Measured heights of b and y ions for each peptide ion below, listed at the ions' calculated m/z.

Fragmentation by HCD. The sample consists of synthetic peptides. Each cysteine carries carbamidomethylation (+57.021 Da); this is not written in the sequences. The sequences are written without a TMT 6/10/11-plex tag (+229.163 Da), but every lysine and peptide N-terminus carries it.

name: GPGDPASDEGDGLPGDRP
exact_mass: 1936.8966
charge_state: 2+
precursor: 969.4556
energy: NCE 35
mass: [272.172,287.192,384.244,541.273,556.293,711.378,724.383,883.427,926.442,1012.469,1127.496,1227.533,1285.566,1382.618,1397.638]
intensity: [27,17,3,9,100,50,4,6,9,17,4,10,7,45,3]
ion: ["y2","b1","b2","y5","b4","y7","b6","y9","b8","y10","y11","b11","y13","y14","b13"]

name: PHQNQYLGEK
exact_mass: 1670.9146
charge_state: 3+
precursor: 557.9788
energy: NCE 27
mass: [296.674,338.216,353.695,376.276,417.725,464.282,499.256,505.318,555.798,562.340,584.309,592.340,648.830,675.424,706.383,834.442,838.487,966.546,997.505]
intensity: [5,2,15,15,93,9,93,13,32,100,8,6,5,42,6,6,16,2,4]
ion: ["b3 2+","y4 2+","b4 2+","y1","b5 2+","b2","b6 2+","y2","b7 2+","y3","b8 2+","b3","b9 2+","y4","b4","b5","y5","y6","b6"]

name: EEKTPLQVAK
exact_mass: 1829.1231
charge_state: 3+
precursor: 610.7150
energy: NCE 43
mass: [359.213,376.276,423.260,447.313,473.784,488.255,522.310,546.381,578.853,642.882,671.945,674.440,692.416,727.935,736.466,787.524,845.513,884.577,946.561,985.624,1156.698,1383.825]
intensity: [39,74,29,100,49,31,8,56,48,69,4,29,10,6,6,9,12,39,8,7,5,3]
ion: ["b1","y1","b3 2+","y2","b4 2+","b2","b5 2+","y3","b6 2+","b7 2+","y8 2+","y4","b8 2+","b9 2+","y9 2+","y5","b3","y6","b4","y7","b6","b8"]

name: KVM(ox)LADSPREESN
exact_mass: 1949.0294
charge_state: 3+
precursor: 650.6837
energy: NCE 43
mass: [133.061,220.093,294.218,343.752,366.170,417.270,473.812,509.330,566.844,587.428,610.360,658.886,731.332,818.364,865.979,933.391,1004.428,1117.512]
intensity: [48,22,85,63,22,26,11,13,30,22,17,11,30,100,35,17,24,13]
ion: ["y1","y2","b1 2+","b2 2+","y6 2+","b3 2+","b4 2+","b5 2+","b6 2+","b1","b7 2+","b8 2+","y6","y7","b11 2+","y8","y9","y10"]